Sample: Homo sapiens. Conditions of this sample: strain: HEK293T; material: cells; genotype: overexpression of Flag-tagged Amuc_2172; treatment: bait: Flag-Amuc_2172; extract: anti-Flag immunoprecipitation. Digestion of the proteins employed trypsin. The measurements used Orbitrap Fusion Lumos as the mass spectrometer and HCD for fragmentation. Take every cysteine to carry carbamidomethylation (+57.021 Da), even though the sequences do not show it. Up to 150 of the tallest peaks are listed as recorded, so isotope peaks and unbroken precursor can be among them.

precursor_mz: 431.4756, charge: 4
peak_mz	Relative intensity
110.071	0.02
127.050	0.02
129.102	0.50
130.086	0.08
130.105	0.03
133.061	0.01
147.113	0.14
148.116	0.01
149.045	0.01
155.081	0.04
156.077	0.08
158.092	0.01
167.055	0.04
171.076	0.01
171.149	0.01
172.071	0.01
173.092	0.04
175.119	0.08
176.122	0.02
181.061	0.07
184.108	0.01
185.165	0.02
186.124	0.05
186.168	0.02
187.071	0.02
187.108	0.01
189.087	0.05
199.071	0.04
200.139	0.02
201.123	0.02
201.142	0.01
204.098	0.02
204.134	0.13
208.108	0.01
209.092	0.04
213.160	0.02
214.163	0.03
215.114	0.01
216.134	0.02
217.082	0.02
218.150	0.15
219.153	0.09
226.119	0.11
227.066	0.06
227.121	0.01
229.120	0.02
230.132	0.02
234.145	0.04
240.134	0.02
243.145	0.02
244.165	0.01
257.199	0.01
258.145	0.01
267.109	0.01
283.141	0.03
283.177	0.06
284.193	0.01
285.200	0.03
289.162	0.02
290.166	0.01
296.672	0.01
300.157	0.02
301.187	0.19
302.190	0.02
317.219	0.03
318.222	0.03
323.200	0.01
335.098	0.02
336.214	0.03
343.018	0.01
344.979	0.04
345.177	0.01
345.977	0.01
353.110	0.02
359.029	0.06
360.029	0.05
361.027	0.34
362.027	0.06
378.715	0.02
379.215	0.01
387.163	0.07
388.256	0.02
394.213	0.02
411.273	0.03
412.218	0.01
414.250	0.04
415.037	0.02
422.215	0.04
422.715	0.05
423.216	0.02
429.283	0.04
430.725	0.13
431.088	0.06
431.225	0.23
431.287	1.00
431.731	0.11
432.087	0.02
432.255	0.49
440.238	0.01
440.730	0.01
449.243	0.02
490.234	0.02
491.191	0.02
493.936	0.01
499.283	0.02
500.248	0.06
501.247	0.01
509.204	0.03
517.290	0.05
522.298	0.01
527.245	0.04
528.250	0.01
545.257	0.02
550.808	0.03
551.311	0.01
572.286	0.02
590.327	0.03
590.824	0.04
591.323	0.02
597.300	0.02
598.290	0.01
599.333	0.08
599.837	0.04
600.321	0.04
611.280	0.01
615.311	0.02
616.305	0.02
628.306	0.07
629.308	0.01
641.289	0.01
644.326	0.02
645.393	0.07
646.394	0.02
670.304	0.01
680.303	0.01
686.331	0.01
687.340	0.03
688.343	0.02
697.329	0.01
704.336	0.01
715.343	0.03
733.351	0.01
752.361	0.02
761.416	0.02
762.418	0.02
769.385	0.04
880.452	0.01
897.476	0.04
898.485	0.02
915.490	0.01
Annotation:
- y1, 147.113
- y2, 204.134
- y3, 301.187
- y4, 429.283
- y6++, 336.214
- y8, 915.490
- y9++, 522.298
- y10++, 550.808
- y11++, 599.333
- b2, 227.066
- b7, 680.303
- y1-H2O, 129.102
- y1-NH3, 130.086
- y2-H2O, 186.124
- y2-NH3, 187.108
- y3-H2O, 283.177
- y4-H2O, 411.273
- y8-H2O, 897.476
- y8-H2O++, 449.243
- y11-H2O++, 590.327
- y11-NH3++, 590.824
- b5-NH3, 509.204
- a2, 199.071
- int. PGKE, 412.218
- int. PGKED, 527.245
- int. PGKEDN, 641.289
- y1-H2O isotope, 130.105
- y1 isotope, 148.116
- y3 isotope, 302.190
- int. PGKED isotope, 528.250
- y10++ isotope, 551.311
- y11-NH3++ isotope, 591.323
- y11++ isotope, 599.837
- y8-H2O isotope, 898.485
First choice: (-18.01)-EDGNKPGKEDNKKPGK
Estimated probability: 0.70
Also possible: none close
Measured neutral mass: 1721.873 Da